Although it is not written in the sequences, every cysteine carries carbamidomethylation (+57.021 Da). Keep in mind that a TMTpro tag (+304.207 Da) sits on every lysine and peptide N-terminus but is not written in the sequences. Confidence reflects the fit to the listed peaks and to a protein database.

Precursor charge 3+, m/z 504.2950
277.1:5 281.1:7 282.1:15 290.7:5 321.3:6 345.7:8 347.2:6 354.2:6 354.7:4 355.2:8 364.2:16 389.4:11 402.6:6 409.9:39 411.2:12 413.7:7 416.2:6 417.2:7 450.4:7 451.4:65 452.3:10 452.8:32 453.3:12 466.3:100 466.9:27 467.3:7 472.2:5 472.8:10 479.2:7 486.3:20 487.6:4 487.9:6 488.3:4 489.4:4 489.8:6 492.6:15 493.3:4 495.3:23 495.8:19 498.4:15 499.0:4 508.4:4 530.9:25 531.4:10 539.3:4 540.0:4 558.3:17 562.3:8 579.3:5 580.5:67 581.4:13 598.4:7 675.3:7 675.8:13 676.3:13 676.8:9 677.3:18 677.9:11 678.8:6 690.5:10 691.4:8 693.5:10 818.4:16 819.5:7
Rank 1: EQQQIEK
Certainty: medium, 80%
Also possible: EQQQLEK [very low, 10%]
These differ only by I and L, which have the same mass.
Neutral mass: 1509.863 Da
Fragment assignments (top candidate): y1 (451.4) | y2 (580.5) | y3 (693.5) | y4^2+ (411.2) | b2 (562.3) | b3 (690.5) | b4 (818.4) | b4^2+ (409.9) | b5^2+ (466.3) | precursor-H2O^3+ (498.4) | y1 isotope (452.3) | y2 isotope (581.4) | b4 isotope (819.5)

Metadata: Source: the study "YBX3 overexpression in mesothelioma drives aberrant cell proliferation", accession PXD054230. Taxon: Homo sapiens. Sample conditions: material: cultured cells; extract: OOPS interface (RNA-bound proteins); mixed conditions: mesothelioma patient-derived cell lines 7T, 8T, 13T and healthy primary control cells. Enzyme: trypsin. Instrument: Orbitrap Fusion Lumos, CID. Fragments were measured at unit resolution, so match them within 0.5 m/z.